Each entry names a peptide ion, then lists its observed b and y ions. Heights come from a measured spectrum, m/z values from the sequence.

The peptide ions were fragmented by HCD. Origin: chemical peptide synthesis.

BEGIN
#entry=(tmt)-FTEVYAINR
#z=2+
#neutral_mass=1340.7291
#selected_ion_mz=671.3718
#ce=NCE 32
| m/z | norm. int. [%] | annotation |
| ---: | ---: | ---: |
| 175.1190 | 68 | y1 |
| 289.1619 | 10 | y2 |
| 377.2386 | 42 | b1 |
| 402.2459 | 6 | y3 |
| 473.2831 | 9 | y4 |
| 478.2863 | 16 | b2 |
| 607.3289 | 47 | b3 |
| 636.3464 | 21 | y5 |
| 706.3973 | 78 | b4 |
| 735.4148 | 39 | y6 |
| 864.4574 | 21 | y7 |
| 869.4606 | 65 | b5 |
| 940.4977 | 100 | b6 |
| 965.5051 | 65 | y8 |
| 1053.5818 | 31 | b7 |
| 1167.6248 | 33 | b8 |
END

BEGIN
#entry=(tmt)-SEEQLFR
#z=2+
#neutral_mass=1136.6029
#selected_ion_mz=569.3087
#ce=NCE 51
| m/z | norm. int. [%] | annotation |
| ---: | ---: | ---: |
| 175.1190 | 100 | y1 |
| 317.2022 | 33 | b1 |
| 322.1874 | 14 | y2 |
| 435.2714 | 7 | y3 |
| 446.2448 | 81 | b2 |
| 563.3300 | 9 | y4 |
| 575.2874 | 92 | b3 |
| 692.3726 | 5 | y5 |
| 703.3460 | 34 | b4 |
| 816.4301 | 1 | b5 |
| 821.4152 | 2 | y6 |
END

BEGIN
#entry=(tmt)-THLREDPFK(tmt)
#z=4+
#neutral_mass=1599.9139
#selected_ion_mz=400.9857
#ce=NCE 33
| m/z | norm. int. [%] | annotation |
| ---: | ---: | ---: |
| 234.6420 | 3 | b2^2 |
| 289.5064 | 4 | b5^3 |
| 310.7021 | 1 | y3^2 |
| 327.8487 | 100 | b6^3 |
| 331.2179 | 2 | b1 |
| 360.1996 | 1 | b7^3 |
| 369.2346 | 3 | b4^2 |
| 376.2757 | 64 | y1 |
| 433.7559 | 4 | b5^2 |
| 468.2768 | 5 | b2 |
| 491.2694 | 57 | b6^2 |
| 523.3442 | 11 | y2 |
| 539.7958 | 23 | b7^2 |
| 567.3295 | 1 | y7^2 |
| 620.3969 | 9 | y3 |
END